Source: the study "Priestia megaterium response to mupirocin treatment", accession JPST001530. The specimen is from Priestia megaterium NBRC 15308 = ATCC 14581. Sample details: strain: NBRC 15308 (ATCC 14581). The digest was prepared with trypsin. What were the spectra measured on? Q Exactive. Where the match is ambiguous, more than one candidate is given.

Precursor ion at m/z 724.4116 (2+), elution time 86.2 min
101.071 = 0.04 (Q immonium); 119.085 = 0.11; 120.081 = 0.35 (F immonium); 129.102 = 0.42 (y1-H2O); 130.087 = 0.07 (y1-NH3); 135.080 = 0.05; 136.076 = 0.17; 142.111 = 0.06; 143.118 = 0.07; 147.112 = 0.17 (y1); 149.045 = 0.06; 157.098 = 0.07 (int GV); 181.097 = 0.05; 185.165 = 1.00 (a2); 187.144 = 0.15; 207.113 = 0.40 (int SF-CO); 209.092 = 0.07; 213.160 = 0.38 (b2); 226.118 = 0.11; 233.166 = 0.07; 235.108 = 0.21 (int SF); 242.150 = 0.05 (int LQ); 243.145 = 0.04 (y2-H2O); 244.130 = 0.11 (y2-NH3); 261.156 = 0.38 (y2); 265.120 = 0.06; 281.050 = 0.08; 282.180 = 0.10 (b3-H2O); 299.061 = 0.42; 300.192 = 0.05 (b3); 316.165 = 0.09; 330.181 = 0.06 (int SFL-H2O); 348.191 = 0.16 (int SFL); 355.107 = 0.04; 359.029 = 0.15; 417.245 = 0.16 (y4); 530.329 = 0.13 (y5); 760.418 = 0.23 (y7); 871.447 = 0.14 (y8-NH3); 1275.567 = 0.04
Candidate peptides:
1. LVSFLQTELGVNK (99%)
Monoisotopic mass: 1446.8082 Da | Error: +0.3 ppm | Share of listed intensity explained: 72% | Bond coverage: 7 of 12 | Protein match: Isocitrate dehydrogenase [NADP] (icd, A0A0B6AZU0) | Organism: Priestia megaterium | Order not fixed by the main ion series: L1-V2, F4-Q6, T7-E8, G10-V11